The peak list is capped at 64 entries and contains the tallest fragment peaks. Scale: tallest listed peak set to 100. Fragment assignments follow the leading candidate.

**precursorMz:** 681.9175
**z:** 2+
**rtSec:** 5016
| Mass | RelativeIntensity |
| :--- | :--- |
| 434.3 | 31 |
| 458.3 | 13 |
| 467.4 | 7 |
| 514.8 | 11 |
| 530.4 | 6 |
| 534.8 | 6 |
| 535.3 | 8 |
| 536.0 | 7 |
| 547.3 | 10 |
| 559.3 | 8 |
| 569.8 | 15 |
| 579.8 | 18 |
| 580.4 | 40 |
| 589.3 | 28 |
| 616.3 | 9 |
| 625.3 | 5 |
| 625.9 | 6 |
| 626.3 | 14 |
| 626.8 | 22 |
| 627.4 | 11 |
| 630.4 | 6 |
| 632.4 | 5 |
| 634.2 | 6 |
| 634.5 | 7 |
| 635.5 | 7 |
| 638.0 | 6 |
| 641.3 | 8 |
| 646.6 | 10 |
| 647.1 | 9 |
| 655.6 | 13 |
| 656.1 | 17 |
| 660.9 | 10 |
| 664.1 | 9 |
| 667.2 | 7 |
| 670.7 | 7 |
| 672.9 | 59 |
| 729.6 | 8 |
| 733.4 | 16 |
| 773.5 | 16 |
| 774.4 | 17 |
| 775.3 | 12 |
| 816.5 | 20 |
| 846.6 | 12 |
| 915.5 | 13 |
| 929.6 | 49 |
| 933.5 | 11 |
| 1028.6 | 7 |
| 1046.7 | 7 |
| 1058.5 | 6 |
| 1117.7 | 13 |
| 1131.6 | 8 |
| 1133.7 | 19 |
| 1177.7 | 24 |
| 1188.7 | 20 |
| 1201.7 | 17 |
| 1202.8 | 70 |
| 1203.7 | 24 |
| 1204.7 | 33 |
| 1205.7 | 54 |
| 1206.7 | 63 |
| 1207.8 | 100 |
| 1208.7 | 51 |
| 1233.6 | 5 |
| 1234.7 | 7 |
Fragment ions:
| m/z | ion |
|---|---|
| 630.4 | y6 |
| 729.6 | y7 +V |
| 816.5 | y8 +S |
| 929.6 | y9 +L |
| 434.3 | b1 +[TMTpro]-E |
| 547.3 | b2 +L |
| 634.5 | b3 +S |
| 733.4 | b4 +V |
| 846.6 | b5 +L |
| 933.5 | b6 +S |
| 1046.7 | b7 +L |
| 1117.7 | b8 +A |
| 1188.7 | b9 +A |
| 530.4 | b2-NH3 |
| 616.3 | b3-H2O |
| 915.5 | b6-H2O |
| 1028.6 | b7-H2O |
| 672.9 | prec-H2O^2+ |
Candidate: [TMTpro]-ELSVLSLAAR
Estimated confidence: 99%
Molecular formula: C54[13C]7H108N14[15N]2O18
Species: Streptomyces formicae
Residues whose order the peaks leave open: none

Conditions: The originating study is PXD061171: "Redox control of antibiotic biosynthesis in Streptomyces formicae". Species sampled: Streptomyces formicae. Sample conditions: material: whole-cell biomass; medium: SFM agar; time: 5 days growth. Proteins were digested with trypsin. Recorded with CID fragmentation (instrument: Orbitrap Eclipse). Fragment tolerance: 0.5 m/z.